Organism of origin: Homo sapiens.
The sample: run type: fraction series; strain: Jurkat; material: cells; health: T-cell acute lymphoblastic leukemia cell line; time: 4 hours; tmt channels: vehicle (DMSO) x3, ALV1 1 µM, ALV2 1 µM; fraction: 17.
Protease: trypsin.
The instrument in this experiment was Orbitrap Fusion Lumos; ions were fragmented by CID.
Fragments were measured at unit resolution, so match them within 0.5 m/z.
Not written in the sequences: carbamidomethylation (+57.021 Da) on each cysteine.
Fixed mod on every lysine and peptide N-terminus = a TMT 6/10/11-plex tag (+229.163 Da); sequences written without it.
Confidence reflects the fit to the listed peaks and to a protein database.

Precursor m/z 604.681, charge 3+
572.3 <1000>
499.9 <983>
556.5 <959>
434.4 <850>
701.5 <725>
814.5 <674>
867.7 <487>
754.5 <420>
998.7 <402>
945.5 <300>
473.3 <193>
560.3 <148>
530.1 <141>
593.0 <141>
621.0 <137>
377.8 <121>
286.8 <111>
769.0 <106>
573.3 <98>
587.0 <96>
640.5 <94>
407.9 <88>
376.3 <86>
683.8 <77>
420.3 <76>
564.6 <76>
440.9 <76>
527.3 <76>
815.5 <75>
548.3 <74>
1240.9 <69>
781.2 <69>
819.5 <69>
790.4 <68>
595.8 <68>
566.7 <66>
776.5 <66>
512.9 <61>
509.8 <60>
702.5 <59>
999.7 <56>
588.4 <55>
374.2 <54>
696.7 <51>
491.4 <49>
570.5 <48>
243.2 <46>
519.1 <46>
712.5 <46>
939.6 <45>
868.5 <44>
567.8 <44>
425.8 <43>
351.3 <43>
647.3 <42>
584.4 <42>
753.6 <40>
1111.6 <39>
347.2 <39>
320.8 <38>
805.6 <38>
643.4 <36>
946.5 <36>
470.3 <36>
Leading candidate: PSLINIMIEPQATR
Assignment confidence: 99%
Modifications: only the fixed ones; Monoisotopic mass: 1811.0178 Da; Matched intensity: 81%; Cleavages seen: 10 of 13; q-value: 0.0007; Protein match: 2-hydroxyacyl-CoA lyase 1 (HACL1, Q9UJ83); Protein positions: 552-565; Order not shown by the fragments: P1-L3, P10-Q11
Fragment assignments:
- 572.3: y_5
- 499.9: b_7(2+)
- 556.5: b_8(2+)
- 434.4: b_6(2+)
- 701.5: y_6
- 814.5: y_7
- 867.7: b_6
- 754.5: b_5
- 998.7: b_7
- 945.5: y_8
- 473.3: y_8(2+)
- 530.1: y_9(2+)
- 621.0: b_9(2+)
- 377.8: b_5(2+)
- 286.8: y_5(2+)
- 769.0: b_12(2+)
- 573.3: y_5 13C
- 587.0: y_10(2+)
- 640.5: b_4
- 407.9: y_7(2+)
- 527.3: b_3
- 815.5: y_7 13C
- 1240.9: b_9
- 819.5: b_13(2+)
- 702.5: y_6 13C
- 999.7: b_7 13C
- 868.5: b_6 13C
- 351.3: y_6(2+)
- 1111.6: b_8
- 347.2: y_3
- 643.4: y_11(2+)
- 946.5: y_8 13C